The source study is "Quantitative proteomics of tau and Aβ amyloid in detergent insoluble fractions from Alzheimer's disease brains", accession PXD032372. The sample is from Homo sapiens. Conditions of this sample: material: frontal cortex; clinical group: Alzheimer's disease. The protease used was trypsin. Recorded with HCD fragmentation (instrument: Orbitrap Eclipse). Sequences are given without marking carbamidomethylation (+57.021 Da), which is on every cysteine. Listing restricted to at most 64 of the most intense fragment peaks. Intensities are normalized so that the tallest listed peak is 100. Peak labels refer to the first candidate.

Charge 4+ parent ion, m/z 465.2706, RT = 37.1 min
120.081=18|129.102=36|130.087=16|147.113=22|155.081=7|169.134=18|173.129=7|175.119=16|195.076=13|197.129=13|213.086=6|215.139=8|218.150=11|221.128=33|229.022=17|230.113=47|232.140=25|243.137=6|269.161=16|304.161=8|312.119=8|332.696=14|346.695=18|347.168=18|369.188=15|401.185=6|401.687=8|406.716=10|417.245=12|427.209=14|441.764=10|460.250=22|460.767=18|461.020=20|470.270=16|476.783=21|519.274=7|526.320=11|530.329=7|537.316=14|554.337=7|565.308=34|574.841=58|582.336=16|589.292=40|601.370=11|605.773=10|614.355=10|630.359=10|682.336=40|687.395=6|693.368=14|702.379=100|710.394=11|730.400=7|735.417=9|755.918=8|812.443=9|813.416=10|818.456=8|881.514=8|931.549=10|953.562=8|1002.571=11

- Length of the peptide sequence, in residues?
  It contains 17 residues.

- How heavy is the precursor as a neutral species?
  1857.053 Da, found by subtracting 1.00728 from the m/z and multiplying the difference by 4.

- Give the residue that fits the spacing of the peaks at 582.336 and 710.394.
  For a gap of 128.058, the match is glutamine (Q), with residue mass 128.059.

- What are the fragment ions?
  y1 +K = 147.113, y2 +A = 218.150, y8 = 881.514, y9++ +A = 476.783, y10++ +V = 526.320, y11++ +P = 574.841, b2 +QT = 230.113, b5 +RPV = 582.336, b6 +Q = 710.394, y1-H2O = 129.102, y1-NH3 = 130.087, y12-NH3++ = 630.359, b2-NH3 = 213.086, b3-NH3 = 369.188, b5-NH3 = 565.308, b6-NH3 = 693.368, b6-H2O++ = 346.695, a5 = 554.337, parent-H2O++++ = 460.767, parent-NH3++++ = 461.020

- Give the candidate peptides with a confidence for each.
  * QTRPVQPVAPRPEALAK, probability 99%

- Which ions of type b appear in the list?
  b2, b5 and b6.

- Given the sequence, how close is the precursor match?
  By calculation the m/z is 465.2719, which means an error of -2.8 ppm.

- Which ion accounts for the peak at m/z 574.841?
  Identity of m/z 574.841: y11++ - the last 11 residues (PVAPRPEALAK), charge 2+.

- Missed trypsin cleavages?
  Count: 0.